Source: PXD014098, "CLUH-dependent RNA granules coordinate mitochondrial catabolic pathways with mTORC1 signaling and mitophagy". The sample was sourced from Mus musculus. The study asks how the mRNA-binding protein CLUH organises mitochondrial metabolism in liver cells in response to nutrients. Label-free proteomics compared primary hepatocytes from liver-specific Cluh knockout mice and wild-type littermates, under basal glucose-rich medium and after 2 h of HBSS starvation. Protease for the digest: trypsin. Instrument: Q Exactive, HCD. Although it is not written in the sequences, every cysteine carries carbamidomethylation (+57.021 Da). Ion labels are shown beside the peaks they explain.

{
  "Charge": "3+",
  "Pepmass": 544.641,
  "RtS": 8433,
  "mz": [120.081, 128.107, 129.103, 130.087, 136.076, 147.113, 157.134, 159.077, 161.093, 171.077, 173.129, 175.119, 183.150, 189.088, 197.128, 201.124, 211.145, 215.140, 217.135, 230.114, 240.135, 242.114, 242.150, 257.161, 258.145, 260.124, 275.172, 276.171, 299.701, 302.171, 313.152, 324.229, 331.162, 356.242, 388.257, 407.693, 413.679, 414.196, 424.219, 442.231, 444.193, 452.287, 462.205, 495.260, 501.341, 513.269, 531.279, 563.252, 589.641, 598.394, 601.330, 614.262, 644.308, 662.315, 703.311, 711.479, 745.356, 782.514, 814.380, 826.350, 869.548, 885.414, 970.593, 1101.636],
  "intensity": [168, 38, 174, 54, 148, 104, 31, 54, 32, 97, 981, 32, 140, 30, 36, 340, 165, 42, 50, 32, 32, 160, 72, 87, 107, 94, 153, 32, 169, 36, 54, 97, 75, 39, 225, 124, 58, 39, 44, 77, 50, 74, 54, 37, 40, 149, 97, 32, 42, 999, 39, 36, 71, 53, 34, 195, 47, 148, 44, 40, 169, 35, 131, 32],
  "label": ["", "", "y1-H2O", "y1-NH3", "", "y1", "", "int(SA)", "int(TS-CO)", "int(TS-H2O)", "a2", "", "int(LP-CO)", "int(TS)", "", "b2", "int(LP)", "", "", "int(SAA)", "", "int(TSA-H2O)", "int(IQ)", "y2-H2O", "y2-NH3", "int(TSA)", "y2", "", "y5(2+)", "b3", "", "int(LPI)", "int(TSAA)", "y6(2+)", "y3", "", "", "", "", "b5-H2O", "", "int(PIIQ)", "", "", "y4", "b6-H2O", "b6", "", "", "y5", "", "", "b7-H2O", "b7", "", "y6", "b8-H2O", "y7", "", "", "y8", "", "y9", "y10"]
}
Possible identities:
  TVTSAAMTSALPIIQK [0.99]
Molecular formula: C71H126N18O23S; Monoisotopic mass: 1630.8964 Da; Matched intensity: 81%; Source protein: Perilipin-2 (Plin2, P43883); Location: 56-71; Taxon: Mus musculus; Measured neutral mass: 1630.901 Da; Residues whose order the peaks leave open: T1-V2, S4-A6